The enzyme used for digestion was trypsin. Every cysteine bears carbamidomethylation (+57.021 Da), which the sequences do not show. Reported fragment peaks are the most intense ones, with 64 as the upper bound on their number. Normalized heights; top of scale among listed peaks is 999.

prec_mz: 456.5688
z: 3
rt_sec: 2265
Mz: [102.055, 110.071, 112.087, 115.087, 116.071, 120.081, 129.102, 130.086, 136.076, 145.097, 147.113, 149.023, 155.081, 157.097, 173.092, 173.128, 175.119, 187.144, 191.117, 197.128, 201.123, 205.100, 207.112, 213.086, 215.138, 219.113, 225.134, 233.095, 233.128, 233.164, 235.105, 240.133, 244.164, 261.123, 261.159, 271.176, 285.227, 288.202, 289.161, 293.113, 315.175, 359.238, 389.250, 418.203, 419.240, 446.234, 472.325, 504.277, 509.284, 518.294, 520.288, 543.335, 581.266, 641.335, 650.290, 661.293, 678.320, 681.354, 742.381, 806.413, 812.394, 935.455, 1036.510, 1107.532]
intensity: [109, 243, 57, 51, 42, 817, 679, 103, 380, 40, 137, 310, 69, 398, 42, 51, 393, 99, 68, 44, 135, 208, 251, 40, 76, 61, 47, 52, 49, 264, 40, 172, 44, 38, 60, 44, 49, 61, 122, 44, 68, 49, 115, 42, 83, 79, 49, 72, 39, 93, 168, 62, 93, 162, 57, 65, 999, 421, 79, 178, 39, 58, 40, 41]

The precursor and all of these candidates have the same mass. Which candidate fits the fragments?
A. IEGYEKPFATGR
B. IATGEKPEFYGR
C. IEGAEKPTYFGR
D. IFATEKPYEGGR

IFATEKPYEGGR, choice D. For the b and y ions, the match counts are 1 for A, 1 for B, 1 for C and 10 for D.

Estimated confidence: high
Fragment ions:
* 678.320 = y6
* 120.081 = Imm-F
* 175.119 = y1
* 136.076 = Imm-Y
* 233.164 = a2
* 806.413 = y7
* 289.161 = y3
* 102.055 = Imm-E
* 581.266 = y5
* 661.293 = y6-NH3
* 261.159 = b2
* 935.455 = y8
* 112.087 = Imm-R-NH3
* 418.203 = y4
* 1107.532 = y10
* 1036.510 = y9